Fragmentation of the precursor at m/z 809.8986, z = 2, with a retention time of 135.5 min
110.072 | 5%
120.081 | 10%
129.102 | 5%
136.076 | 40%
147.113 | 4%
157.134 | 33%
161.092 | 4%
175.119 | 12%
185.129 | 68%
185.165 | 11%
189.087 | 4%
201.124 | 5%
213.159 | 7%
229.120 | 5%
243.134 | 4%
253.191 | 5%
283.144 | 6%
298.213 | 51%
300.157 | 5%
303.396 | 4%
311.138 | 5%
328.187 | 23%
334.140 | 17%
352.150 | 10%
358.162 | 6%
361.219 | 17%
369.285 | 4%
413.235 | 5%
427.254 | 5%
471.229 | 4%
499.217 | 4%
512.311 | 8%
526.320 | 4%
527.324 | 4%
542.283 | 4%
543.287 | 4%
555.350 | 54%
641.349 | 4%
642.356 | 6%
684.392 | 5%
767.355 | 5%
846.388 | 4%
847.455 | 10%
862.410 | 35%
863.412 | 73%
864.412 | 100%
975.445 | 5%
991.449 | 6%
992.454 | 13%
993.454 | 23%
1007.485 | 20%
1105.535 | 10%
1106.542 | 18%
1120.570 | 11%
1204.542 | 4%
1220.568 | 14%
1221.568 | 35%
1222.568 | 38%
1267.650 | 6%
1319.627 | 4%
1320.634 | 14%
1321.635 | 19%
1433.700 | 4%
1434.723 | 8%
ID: TSYFLC[Carbamidomethyl]YEPPTIK (almost certain, 99%)
Mods: carbamidomethylation on C6; Formula: C76H111N15O22S; Calculated mass: 1617.7749 Da; Bond coverage: 8 of 12; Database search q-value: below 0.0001; From protein: Glucose 1,6-bisphosphate synthase (PGM2L1, Q6PCE3); Species: Homo sapiens; Observed mass: 1617.783 Da; Order not fixed by the main ion series: T1-S2, P9-I12
Identified fragments:
y1 147.11
y5 555.35
y6 684.39
y7 847.46
y8 1007.49
y9 1120.57
y10 1267.65
b2 189.09
b3 352.15
b4 499.22
y1-H2O 129.10
b3-H2O 334.14
a2 161.09
imm(F) 120.08
imm(Y) 136.08
Another precursor seems to contribute: AILVDLEPGTMDSVR, charge 2, m/z 808.42; its peaks: y1 175.12, b2 185.13, b3 298.21, y3 361.22, b5 512.31, y8 862.41, y9 991.45

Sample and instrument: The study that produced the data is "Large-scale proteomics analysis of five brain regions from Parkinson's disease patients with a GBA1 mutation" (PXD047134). Source species: Homo sapiens. Sample details: material: brain tissue; clinical group: idiopathic Parkinson's disease. Peptides were generated by digestion with trypsin. Instrument: Q Exactive HF; fragmentation: HCD.